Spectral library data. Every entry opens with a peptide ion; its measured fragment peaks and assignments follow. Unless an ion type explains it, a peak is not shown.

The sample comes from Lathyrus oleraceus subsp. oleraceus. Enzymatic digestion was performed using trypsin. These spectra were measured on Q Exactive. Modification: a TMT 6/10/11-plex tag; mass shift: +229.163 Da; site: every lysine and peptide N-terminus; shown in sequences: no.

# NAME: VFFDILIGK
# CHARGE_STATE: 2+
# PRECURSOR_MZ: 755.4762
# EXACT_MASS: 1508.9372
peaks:
120.081|118 "immonium F"
230.170|999 "tag ion"
301.243|319 "a1"
329.238|430 "b1"
376.186|35 "internal FDI"
376.275|168 "y1"
410.171|175 "internal FFD"
433.297|328 "y2"
448.312|54 "a2"
476.307|228 "b2"
523.255|39 "internal FFDI"
546.381|217 "y3"
595.381|56 "a3"
623.375|72 "b3"
659.464|135 "y4"
738.402|799 "b4"
772.549|108 "y5"
823.491|54 "a5"
851.486|238 "b5"
887.573|50 "y6"
936.575|45 "a6"
964.570|203 "b6"
1034.647|50 "y7"
1077.657|35 "b7"
1181.709|58 "y8"
1509.948|124 "precursor"
Posterior probability: 0.99

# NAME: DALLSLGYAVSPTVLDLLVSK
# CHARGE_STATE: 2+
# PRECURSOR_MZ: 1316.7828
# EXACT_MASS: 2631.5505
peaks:
136.076|84 "immonium Y"
230.170|422 "tag ion"
345.197|394 "b1"
376.276|232 "y1"
388.240|192 "a2"
416.234|697 "b2"
463.307|419 "y2"
501.324|231 "a3"
526.288|159 "internal PTVLD"
529.318|999 "b3"
562.376|228 "y3"
614.406|81 "a4"
642.403|612 "b4"
675.459|110 "y4"
711.423|260 "b5-H2O"
729.435|669 "b5"
788.543|131 "y5"
824.509|81 "b6-H2O"
842.521|117 "b6"
899.541|494 "b7"
903.569|84 "y6"
1062.604|258 "b8"
1133.647|91 "b9"
1232.706|70 "b10"
Posterior probability: 0.99

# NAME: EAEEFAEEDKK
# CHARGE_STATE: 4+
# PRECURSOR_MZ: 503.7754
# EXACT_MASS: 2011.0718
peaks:
120.081|962 "immonium F"
173.092|51 "internal AE-CO"
201.087|46 "internal AE"
230.170|468 "tag ion"
331.217|93 "a1"
359.212|278 "b1"
376.275|180 "y1"
402.255|101 "a2"
430.250|331 "b2"
531.297|214 "a3"
559.292|715 "b3"
660.340|329 "a4"
688.335|999 "b4"
733.533|385 "y2"
807.408|93 "a5"
835.402|150 "b5"
848.560|253 "y3"
959.592|71 "y4-H2O"
977.603|487 "y4"
1088.634|152 "y5-H2O"
1106.645|538 "y5"
1177.682|497 "y6"
1324.750|73 "y7"
Posterior probability: 0.99

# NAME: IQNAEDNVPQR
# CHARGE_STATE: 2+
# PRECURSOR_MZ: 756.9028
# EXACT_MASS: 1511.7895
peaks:
175.119|310 "y1"
226.119|272 "internal PQ"
230.170|999 "tag ion"
286.151|106 "y2-NH3"
315.259|346 "a1"
343.254|367 "b1"
383.204|566 "y3-NH3"
400.230|350 "y3"
471.313|247 "b2"
499.298|72 "y4"
585.356|234 "b3"
596.315|118 "y5-NH3"
613.341|765 "y5"
656.393|164 "b4"
728.369|136 "y6"
785.435|154 "b5"
900.463|463 "b6"
928.451|83 "y8"
986.510|81 "a7"
997.481|82 "b7-NH3"
1014.507|477 "b7"
1042.493|121 "y9"
1153.529|132 "y10-NH3"
1170.550|176 "y10"
1512.796|461 "precursor"
Posterior probability: 0.99

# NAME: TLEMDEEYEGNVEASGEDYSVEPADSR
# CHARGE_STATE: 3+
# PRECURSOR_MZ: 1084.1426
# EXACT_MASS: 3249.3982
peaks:
136.076|539 "immonium Y"
175.119|114 "y1"
187.071|67 "internal EG"
230.170|152 "tag ion"
245.077|92 "internal DE"
245.124|67 "y2-NH3"
262.151|999 "y2"
274.103|68 "internal SGE"
284.124|105 "internal PAD"
293.113|106 "internal EY"
331.218|130 "b1"
377.177|62 "y3"
444.302|153 "b2"
528.241|95 "y5-NH3"
545.268|670 "y5"
573.345|337 "b3"
674.312|191 "y6"
704.385|162 "b4"
773.377|88 "y7"
819.412|564 "b5"
860.409|192 "y8"
920.462|84 "a6"
948.455|456 "b6"
1023.474|179 "y9"
1049.501|142 "a7"
1059.486|71 "b7-H2O"
1077.498|845 "b7"
1138.506|76 "y10"
1212.571|63 "a8"
1240.561|157 "b8"
1324.570|76 "y12"
1369.598|113 "b9"
1540.668|81 "b11"
Posterior probability: 0.99